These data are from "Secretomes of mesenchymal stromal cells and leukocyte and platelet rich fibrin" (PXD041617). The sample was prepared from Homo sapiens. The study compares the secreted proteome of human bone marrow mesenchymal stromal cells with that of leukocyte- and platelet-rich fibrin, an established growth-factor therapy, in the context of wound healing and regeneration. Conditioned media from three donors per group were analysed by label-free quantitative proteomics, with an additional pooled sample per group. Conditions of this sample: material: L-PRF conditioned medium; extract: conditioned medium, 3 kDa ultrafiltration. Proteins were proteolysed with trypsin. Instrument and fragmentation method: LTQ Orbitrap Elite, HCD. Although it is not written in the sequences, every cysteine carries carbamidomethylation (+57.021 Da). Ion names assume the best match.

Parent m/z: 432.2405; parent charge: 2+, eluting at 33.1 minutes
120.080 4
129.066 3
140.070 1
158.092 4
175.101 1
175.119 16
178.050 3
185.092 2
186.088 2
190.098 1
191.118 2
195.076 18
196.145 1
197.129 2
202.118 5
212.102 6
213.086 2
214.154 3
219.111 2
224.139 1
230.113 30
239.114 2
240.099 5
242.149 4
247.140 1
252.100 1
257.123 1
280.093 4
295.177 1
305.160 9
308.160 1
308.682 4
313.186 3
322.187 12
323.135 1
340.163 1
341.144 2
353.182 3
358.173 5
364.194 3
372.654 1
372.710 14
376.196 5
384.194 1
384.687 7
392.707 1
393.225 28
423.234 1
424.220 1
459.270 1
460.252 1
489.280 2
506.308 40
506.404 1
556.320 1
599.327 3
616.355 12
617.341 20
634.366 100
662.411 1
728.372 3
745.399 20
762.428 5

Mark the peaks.
175.119 [y1 +R] | 322.187 [y2 +F] | 393.225 [y3 +A] | 506.308 [y4 +L] | 634.366 [y5 +Q] | 762.428 [y6 +Q] | 230.113 [b2 +TQ] | 358.173 [b3 +Q] | 158.092 [y1-NH3] | 305.160 [y2-NH3] | 376.196 [y3-NH3] | 489.280 [y4-NH3] | 617.341 [y5-NH3] | 745.399 [y6-NH3] | 212.102 [b2-H2O] | 213.086 [b2-NH3] | 340.163 [b3-H2O] | 341.144 [b3-NH3] | 202.118 [a2] | 423.234 [precursor-H2O^2] | 191.118 [int(AF-CO)] | 214.154 [int(QL-CO)] | 219.111 [int(AF)] | 242.149 [int(QL)] | 257.123 [int(QQ)] | 313.186 [int(QLA)] | 460.252 [int(QLAF)] | 120.080 [Imm-F]

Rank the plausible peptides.
1. TQQLAFR [high, 99%]

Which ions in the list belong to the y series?
y1, y2, y3, y4, y5 and y6.